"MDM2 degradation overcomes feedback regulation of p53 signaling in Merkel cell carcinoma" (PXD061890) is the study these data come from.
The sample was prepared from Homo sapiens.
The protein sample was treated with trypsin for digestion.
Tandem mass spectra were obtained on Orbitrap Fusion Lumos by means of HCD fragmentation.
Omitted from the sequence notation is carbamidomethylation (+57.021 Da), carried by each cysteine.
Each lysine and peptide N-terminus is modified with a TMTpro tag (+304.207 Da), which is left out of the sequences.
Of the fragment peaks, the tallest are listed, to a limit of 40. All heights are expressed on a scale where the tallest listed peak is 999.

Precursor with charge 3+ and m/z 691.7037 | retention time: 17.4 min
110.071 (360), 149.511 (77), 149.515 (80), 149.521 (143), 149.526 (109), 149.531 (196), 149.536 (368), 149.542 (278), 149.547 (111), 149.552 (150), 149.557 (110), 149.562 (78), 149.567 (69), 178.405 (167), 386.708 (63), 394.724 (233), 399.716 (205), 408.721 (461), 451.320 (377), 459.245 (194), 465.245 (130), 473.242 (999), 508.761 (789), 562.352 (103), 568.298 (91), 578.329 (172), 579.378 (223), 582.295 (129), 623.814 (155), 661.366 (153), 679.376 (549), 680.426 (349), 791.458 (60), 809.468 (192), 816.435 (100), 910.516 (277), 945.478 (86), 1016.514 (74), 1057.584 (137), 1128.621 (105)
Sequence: CLTHEAFTETQK
Chance of being right: 0.99
Elemental formula: C78[13C]14H147N19[15N]4O28S
Theoretical neutral mass: 2072.0858 Da
Matched intensity: 71%
Backbone bonds with an ion: 11 of 11
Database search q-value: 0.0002
Protein: Protein Smaug homolog 2 (SAMD4B, Q5PRF9)
Protein's organism: Homo sapiens
Order not shown by the fragments: none
Peak identities:
ion	m/z
y1	451.32
y2	579.38
y3	680.43
y4	809.47
y5	910.52
y6	1057.58
y7	1128.62
b1	465.25
b2	578.33
b3	679.38
b4	816.44
b4 2+	408.72
b5	945.48
b5 2+	473.24
b6	1016.51
b6 2+	508.76
b7 2+	582.30
y2-NH3	562.35
y4-H2O	791.46
b3-H2O	661.37
b4-H2O 2+	399.72
b8-H2O 2+	623.81
immonium H	110.07